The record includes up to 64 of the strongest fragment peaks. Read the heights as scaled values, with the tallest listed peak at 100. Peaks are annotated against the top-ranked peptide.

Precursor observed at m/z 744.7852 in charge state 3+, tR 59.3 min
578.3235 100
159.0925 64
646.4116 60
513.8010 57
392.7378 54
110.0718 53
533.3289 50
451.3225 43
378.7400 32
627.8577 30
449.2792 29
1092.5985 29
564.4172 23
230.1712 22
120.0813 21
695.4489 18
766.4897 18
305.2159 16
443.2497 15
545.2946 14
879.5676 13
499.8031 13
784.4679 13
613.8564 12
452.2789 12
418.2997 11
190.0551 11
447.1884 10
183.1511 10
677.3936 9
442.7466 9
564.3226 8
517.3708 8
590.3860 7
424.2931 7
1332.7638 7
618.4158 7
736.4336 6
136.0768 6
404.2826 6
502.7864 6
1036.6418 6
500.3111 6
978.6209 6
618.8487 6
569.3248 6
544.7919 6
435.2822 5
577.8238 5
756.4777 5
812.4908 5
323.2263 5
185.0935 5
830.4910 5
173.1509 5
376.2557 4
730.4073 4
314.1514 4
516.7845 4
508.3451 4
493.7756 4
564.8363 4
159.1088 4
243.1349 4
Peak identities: 451.3225 (y1+), 695.4489 (y3+), 766.4897 (y4+), 879.5676 (y5+), 376.2557 (b1+), 590.3860 (b3+), 784.4679 (b5+), 392.7378 (b5++), 449.2792 (b6++), 513.8010 (b7++), 578.3235 (b8++), 627.8577 (b9++), 677.3936 (b10++), 618.8487 (b9-H2O++), 756.4777 (a5+), 243.1349 (int(LE)), 110.0718 (imm(H)), 305.2159 (tag ion)
First choice: [TMTpro]-ALTGHLEEVVLAMLK[TMTpro]
Confidence: 0.99
Modified residues: a TMTpro tag on the N-terminus and a TMTpro tag on K15; Formula: C89[13C]14H176N20[15N]4O27S; Monoisotopic mass: 2231.3209 Da; Precursor mass error: +5.8 ppm; Explained intensity: 46%; Protein: Annexin A1 (Anxa1, P10107); Organism: Mus musculus; Measured neutral mass: 2231.334 Da

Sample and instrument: The sample was prepared from Mus musculus. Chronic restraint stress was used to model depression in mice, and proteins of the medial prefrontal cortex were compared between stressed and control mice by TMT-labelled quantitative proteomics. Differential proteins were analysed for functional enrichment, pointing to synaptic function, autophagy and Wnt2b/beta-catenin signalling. Sample details: material: medial prefrontal cortex. The peptides come from proteins digested with trypsin. The experiment used Orbitrap Fusion Lumos as its mass spectrometer.